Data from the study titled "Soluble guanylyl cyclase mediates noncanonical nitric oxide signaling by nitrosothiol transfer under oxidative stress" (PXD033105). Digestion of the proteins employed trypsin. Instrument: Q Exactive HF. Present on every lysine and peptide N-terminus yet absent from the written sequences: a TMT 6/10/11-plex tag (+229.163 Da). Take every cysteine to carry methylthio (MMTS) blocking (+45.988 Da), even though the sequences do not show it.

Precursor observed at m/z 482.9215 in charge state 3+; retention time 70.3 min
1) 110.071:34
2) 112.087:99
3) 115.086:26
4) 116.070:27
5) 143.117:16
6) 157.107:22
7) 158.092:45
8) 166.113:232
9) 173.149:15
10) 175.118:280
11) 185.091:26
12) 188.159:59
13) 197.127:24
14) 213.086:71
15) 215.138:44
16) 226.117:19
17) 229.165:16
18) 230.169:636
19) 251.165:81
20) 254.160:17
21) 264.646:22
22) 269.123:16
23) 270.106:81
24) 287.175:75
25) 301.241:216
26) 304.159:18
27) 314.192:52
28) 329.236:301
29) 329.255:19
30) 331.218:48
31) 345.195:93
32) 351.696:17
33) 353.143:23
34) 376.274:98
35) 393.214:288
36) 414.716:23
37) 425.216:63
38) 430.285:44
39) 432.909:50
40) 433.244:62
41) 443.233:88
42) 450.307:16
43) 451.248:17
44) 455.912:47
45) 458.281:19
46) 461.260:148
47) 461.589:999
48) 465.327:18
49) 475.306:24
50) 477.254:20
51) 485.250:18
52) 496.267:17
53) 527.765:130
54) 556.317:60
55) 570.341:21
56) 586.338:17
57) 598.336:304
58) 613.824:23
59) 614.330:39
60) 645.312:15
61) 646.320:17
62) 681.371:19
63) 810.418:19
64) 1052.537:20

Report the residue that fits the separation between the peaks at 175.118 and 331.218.
With a residue mass of 156.101, arginine (R) matches the gap of 156.100.

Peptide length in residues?
The peptide has 10 residues.

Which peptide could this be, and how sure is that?
#1 VPGDM[Oxidation]EIERR (99%)

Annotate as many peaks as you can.
- 175.118: y1
- 331.218: y2
- 166.113: y2(2+)
- 287.175: y4(2+)
- 351.696: y5(2+)
- 425.216: y6(2+)
- 329.236: b1
- 598.336: b4
- 157.107: y1-H2O
- 158.092: y1-NH3
- 314.192: y2-NH3
- 443.233: y3-NH3
- 556.317: y4-NH3
- 393.214: y6-CH4SO(2+)
- 681.371: b5-CH4SO
- 810.418: b6-CH4SO
- 1052.537: b8-CH4SO
- 301.241: a1
- 570.341: a4
- 461.589: precursor-CH4SO(3+)
- 270.106: PGD internal
- 112.087: immonium R-NH3
- 230.169: intact tag

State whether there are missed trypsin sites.
No cut occurred after R9, so the count is 1.

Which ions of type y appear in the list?
y1, y2, y4, y5 and y6.